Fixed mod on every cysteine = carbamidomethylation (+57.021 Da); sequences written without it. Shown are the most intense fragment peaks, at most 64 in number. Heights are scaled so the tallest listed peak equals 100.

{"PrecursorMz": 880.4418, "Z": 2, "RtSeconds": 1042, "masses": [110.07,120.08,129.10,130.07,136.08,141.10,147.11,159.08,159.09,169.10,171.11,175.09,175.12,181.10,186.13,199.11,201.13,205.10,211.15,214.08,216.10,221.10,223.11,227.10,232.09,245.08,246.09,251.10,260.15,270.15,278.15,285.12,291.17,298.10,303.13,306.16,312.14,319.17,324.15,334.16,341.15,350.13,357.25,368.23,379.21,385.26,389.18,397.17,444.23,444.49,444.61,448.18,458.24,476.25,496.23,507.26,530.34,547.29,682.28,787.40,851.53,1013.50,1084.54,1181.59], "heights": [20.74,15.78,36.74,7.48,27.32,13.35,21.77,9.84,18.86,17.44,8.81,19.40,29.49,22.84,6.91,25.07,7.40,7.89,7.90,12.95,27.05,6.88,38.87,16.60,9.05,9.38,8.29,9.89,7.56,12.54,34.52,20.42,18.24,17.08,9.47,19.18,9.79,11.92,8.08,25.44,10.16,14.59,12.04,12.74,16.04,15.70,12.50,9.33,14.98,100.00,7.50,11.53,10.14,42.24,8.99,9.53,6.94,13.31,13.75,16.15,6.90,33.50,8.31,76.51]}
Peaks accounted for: 175.12 -> y1 +R; 385.26 -> y3 +PL; 787.40 -> y7; 1013.50 -> y9 +PE; 507.26 -> y9 2+; 1084.54 -> y10 +A; 1181.59 -> y11 +P; 251.10 -> b2 +SY; 368.23 -> y3-NH3; 448.18 -> b5-H2O; 223.11 -> a2; 216.10 -> internal-TGG; 341.15 -> internal-PEN; 136.08 -> imm. Y
Match: SYTGGLPAPENSSNPLR (0.90)
Formula: C75H118N22O27 | Intensity explained: 29% | Bonds covered: 7 of 16 | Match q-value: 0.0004 | Protein: Alpha-aminoadipic semialdehyde synthase (CLF_107394, G7YGQ7) | Stretches of unproven order: S1-Y2, T3-L6, P9-E10, N11-N14, P15-L16

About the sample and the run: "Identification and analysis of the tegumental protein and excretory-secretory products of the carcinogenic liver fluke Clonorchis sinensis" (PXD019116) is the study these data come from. Species listed for the study: Rattus norvegicus and Clonorchis sinensis. Proteins in urea lysis buffer were acetone precipitated, reduced, alkylated and trypsin digested, then desalted on Strata X SPE. NanoLC (EASY-nLC 1000, C18) coupled to an LTQ Orbitrap Elite, data-dependent top-20 HCD. Experimental condition: time: adult stage. Proteins were cut into peptides with trypsin. The instrument was LTQ Orbitrap Elite.